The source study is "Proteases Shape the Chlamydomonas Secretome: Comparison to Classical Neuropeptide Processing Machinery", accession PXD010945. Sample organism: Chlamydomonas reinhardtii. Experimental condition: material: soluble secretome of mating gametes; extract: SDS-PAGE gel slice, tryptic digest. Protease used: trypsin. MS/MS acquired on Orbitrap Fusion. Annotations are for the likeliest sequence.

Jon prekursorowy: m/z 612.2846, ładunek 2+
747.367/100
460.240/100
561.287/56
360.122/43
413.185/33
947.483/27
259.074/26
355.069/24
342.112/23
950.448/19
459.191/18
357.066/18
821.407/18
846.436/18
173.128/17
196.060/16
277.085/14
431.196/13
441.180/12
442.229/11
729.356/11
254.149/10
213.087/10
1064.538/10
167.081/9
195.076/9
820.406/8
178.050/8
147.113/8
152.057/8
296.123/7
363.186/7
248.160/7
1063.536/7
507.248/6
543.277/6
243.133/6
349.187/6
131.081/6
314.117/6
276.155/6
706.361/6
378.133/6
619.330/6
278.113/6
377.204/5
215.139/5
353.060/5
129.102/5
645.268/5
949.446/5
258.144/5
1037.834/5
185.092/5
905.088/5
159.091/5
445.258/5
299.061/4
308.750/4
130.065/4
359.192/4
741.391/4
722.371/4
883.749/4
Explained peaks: 147.113 = y1, 276.155 = y2, 363.186 = y3, 460.240 = y4, 561.287 = y5, 747.367 = y6, 846.436 = y7, 947.483 = y8, 277.085 = b2, 378.133 = b3, 129.102 = y1-H2O, 258.144 = y2-H2O, 442.229 = y4-H2O, 543.277 = y5-H2O, 729.356 = y6-H2O, 213.087 = b2-CH4SO, 259.074 = b2-H2O, 360.122 = b3-H2O, 459.191 = b4-H2O, 645.268 = b5-H2O, 167.081 = internal PS-H2O, 185.092 = internal PS, 159.091 = imm W
Top hit: EM[Oxidation]TVWTPSEK
Confidence: 99%
Modifications: oxidation on M2 | Precursor error: +0.5 ppm | Backbone bonds with an ion: 8 of 9 | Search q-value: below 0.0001 | Source protein: Alpha-1,4 glucan phosphorylase (PHOA, Q2VA40) | Neutral mass: 1222.555 Da